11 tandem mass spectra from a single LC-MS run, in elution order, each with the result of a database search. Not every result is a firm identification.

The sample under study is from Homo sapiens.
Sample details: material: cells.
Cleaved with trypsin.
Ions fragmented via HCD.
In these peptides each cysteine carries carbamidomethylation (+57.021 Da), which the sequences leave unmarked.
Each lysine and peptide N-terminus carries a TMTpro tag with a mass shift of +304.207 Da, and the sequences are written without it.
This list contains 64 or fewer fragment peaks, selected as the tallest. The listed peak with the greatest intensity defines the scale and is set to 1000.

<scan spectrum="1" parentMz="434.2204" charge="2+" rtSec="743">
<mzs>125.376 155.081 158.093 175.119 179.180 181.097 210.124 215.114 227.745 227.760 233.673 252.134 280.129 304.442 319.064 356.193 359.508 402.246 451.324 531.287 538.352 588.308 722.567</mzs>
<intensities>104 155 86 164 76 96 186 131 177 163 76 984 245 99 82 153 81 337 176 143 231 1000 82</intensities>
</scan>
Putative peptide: not identified

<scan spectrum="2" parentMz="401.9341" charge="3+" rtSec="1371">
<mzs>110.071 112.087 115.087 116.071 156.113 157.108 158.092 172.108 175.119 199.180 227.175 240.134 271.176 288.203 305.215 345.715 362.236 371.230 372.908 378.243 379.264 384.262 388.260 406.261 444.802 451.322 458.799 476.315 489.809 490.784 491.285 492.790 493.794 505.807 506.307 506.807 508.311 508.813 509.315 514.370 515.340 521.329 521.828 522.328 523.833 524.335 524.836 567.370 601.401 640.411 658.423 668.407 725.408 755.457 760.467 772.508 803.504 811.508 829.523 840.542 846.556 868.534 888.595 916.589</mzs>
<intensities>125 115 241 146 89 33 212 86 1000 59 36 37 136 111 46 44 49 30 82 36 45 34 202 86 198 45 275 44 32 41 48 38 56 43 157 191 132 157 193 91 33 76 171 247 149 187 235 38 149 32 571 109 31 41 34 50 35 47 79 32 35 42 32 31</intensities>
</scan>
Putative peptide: unidentified

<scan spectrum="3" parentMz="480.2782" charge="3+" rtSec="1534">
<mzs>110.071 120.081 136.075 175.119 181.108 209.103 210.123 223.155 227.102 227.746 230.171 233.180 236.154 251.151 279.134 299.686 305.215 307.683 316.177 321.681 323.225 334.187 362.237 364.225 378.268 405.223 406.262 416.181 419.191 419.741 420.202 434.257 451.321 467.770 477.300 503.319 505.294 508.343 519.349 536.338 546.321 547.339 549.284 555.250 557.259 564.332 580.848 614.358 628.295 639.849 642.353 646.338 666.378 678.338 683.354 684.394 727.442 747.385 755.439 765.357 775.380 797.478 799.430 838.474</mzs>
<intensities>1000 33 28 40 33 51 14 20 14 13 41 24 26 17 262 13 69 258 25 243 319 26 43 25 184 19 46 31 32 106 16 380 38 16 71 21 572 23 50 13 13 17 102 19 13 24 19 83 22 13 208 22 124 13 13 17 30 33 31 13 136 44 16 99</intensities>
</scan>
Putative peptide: unassigned

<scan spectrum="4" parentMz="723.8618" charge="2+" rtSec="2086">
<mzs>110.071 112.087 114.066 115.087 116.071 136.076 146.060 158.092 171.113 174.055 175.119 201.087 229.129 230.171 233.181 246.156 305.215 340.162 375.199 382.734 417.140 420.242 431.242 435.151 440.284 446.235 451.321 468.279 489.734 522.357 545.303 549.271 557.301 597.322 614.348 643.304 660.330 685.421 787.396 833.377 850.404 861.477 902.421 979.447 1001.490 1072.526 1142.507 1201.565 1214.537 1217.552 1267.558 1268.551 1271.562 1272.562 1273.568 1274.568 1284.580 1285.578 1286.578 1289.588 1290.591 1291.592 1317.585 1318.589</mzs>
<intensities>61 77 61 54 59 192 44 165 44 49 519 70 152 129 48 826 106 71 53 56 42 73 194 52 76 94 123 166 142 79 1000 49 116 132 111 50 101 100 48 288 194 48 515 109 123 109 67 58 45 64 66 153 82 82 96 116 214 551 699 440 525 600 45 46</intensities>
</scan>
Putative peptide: no confident match

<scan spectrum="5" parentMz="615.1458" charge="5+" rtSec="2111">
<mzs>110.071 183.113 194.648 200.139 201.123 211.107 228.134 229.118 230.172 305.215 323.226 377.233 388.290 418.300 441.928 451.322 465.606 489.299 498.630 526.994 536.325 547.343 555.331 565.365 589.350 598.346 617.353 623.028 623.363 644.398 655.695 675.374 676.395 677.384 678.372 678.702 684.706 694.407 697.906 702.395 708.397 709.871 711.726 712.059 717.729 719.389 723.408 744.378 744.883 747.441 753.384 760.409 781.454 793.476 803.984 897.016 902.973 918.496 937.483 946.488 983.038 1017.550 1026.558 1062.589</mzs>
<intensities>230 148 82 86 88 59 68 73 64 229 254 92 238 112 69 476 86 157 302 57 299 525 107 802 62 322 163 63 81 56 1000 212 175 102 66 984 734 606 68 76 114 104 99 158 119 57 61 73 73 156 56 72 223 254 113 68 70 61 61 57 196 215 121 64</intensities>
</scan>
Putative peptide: unassigned

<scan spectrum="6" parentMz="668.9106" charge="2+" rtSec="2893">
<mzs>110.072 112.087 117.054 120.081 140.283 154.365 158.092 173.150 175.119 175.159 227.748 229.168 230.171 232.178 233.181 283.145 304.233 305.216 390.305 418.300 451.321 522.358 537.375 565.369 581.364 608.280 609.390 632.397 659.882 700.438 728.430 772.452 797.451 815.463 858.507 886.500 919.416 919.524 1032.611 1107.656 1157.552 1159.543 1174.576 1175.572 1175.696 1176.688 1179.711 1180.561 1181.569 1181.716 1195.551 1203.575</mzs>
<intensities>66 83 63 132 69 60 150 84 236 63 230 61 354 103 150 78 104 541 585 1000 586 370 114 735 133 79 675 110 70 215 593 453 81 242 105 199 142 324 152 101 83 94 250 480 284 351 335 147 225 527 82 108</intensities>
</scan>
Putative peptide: no peptide assigned

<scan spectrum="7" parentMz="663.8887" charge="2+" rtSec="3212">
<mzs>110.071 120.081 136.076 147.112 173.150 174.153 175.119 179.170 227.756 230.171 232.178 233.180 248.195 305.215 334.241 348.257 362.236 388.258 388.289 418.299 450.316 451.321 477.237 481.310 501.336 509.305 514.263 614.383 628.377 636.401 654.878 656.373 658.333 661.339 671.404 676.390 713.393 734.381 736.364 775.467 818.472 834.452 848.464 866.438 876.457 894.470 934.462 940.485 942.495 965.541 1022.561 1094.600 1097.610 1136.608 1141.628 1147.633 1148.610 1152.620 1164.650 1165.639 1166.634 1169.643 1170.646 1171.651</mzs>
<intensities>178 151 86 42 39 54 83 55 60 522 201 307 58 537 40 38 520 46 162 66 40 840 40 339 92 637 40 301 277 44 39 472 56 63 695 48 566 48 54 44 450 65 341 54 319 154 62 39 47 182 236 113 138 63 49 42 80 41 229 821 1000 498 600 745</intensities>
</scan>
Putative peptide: unknown

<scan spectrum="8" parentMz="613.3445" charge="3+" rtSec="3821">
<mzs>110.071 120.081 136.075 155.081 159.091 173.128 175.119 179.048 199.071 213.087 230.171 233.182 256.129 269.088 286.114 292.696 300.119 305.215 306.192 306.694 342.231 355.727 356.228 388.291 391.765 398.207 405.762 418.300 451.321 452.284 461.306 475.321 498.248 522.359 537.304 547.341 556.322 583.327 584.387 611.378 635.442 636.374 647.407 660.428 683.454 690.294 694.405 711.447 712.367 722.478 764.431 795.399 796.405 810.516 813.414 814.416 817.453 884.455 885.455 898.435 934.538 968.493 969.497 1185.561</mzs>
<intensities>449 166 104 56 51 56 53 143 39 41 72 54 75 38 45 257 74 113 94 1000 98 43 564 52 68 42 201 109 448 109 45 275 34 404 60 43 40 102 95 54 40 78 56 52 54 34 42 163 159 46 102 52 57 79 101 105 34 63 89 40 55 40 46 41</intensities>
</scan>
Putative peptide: none found

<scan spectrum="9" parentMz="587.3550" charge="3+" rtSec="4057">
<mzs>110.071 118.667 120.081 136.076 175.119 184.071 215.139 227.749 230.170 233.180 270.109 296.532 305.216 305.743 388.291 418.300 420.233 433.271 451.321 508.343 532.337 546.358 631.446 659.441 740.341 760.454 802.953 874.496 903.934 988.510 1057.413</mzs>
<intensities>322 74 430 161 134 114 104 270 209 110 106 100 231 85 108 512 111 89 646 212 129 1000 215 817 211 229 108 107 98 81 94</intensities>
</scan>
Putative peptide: not identified

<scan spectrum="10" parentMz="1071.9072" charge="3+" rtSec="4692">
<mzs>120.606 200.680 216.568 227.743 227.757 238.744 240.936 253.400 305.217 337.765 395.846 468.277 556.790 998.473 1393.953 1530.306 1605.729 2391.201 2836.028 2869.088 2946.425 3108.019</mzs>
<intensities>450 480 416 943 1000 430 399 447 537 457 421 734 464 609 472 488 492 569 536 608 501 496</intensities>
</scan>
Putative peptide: not identified

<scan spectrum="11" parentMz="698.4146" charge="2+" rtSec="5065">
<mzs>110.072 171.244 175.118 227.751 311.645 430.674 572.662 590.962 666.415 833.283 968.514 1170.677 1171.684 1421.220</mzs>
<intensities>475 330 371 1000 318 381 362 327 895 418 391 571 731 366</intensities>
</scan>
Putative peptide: unidentified